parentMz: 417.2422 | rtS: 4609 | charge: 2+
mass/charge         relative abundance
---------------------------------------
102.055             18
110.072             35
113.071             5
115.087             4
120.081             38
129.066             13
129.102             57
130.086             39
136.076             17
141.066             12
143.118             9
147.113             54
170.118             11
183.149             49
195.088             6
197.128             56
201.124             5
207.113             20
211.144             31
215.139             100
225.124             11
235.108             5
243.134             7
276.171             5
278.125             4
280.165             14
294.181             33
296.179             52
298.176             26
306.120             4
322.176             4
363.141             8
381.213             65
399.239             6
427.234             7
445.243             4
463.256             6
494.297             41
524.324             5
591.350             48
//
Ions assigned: 147.113 y1 | 294.181 y2 | 381.213 y3 | 494.297 y4 | 591.350 y5 | 296.179 y5++ | 243.134 b2 | 129.102 y1-H2O | 130.086 y1-NH3 | 276.171 y2-H2O | 225.124 b2-H2O | 322.176 b3-H2O | 102.055 a1 | 215.139 a2 | 183.149 int LP-CO | 201.124 int LS | 207.113 int SF-CO | 211.144 int LP | 235.108 int SF | 280.165 int PLS-H2O | 298.176 int PLS | 445.243 int PLSF | 120.081 immonium F
Likeliest peptide: ELPLSFK, low, 50%; else ELPISFK, low, 50%
The I/L forms fit the peaks equally well.
Precursor neutral mass: 832.470 Da

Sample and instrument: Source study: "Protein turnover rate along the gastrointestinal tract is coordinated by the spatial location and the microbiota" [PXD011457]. In terms of species, the sample is from Mus musculus. Epithelial cells were lysed in boiling SDS buffer, digested with LysC by FASP and fractionated by SAX into pH fractions. Mucus samples were prepared by FASP with guanidinium chloride. Analysis was by nanoLC-MS/MS on a Q Exactive. Fragmented by HCD.